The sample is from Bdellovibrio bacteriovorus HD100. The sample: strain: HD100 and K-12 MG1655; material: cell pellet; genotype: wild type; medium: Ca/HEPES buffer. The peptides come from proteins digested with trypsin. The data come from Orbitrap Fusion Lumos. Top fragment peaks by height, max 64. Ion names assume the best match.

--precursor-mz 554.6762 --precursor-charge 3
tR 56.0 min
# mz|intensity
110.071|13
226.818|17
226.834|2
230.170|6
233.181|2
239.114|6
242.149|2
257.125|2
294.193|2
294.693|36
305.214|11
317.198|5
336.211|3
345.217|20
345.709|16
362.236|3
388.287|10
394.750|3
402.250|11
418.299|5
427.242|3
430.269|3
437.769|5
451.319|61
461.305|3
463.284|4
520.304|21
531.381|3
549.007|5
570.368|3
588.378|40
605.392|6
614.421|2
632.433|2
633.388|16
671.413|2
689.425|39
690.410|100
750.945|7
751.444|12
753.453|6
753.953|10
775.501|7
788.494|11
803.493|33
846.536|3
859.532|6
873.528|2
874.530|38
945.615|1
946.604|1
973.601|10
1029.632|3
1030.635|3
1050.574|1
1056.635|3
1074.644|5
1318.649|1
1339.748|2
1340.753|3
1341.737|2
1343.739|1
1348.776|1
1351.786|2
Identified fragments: y1+ +K[TMTpro] = 451.319; y2+ +H = 588.378; y2++ = 294.693; y3+ +T = 689.425; y3++ = 345.217; y4+ +V = 788.494; y4++ = 394.750; y5+ +A = 859.532; y5++ = 430.269; y7+ +GL = 1029.632; b1+ +[TMTpro]-G = 362.236; b2+ +T = 463.284; b3+ +G = 520.304; b4+ +L = 633.388; b5+ +G = 690.410; b6+ +L = 803.493; b7+ +A = 874.530; b8+ +V = 973.601; b9+ +T = 1074.644; y2-H2O+ = 570.368; y3-H2O+ = 671.413; y3-H2O++ = 336.211; b9-H2O+ = 1056.635; a4+ = 605.392; a6+ = 775.501; a7+ = 846.536; prec-NH3+++ = 549.007; internal TH = 239.114; internal GLA = 242.149; imm H = 110.071; intact tag = 305.214; y7+ isotope = 1030.635
What it could be:
* [TMTpro]-GTGLGLAVTHK[TMTpro]: 99%
Modified residues: a TMTpro tag on the N-terminus and a TMTpro tag on K11; Elemental formula: C62[13C]14H130N16[15N]4O20; Calculated monoisotopic mass: 1661.0121 Da; Matched intensity: 77%; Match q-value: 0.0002; Protein match: histidine kinase (pilS, Q6MMW1); Position in protein: 486-496; Organism: Bdellovibrio bacteriovorus; Measured neutral mass: 1661.007 Da; Order taken from the database: none